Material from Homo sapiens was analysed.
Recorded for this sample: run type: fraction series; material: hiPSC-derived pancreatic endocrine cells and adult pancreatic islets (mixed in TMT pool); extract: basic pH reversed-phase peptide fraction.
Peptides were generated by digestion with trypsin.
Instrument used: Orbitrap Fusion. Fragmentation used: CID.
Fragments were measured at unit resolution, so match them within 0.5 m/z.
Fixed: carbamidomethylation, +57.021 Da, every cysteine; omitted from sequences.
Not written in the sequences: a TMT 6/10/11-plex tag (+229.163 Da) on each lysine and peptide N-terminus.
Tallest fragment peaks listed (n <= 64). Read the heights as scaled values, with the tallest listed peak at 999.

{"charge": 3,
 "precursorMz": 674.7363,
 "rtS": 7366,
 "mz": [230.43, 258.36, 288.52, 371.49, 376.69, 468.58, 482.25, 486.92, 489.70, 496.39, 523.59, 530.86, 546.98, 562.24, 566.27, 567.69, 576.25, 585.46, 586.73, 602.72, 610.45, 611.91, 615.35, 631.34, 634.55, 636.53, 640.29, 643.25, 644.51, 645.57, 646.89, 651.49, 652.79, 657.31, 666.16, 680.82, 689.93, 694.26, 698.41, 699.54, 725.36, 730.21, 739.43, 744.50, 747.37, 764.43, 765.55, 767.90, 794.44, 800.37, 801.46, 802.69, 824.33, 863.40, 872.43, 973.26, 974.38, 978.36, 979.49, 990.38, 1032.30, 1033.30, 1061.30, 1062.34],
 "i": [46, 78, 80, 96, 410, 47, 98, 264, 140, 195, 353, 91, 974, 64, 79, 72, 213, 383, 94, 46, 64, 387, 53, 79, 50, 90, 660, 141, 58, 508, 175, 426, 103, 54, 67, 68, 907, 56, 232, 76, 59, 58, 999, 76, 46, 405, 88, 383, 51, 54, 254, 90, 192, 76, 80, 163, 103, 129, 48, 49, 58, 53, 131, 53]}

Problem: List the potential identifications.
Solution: IGVHTGPVCAGVVGLK, probability 99%

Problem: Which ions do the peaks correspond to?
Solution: 376.69 (y1), 489.70 (y2), 645.57 (y4), 615.35 (y10^2+), 694.26 (y12^2+), 636.53 (b4), 576.25 (b9^2+), 640.29 (b11^2+), 767.90 (b14^2+), 824.33 (b15^2+), 486.92 (b8-H2O^2+)

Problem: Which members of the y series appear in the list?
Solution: y1, y2, y4, y10 and y12.

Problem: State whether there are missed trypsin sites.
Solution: Zero.

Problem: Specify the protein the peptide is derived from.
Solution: Atrial natriuretic peptide receptor 2 (NPR2, P20594), residues 958 to 973.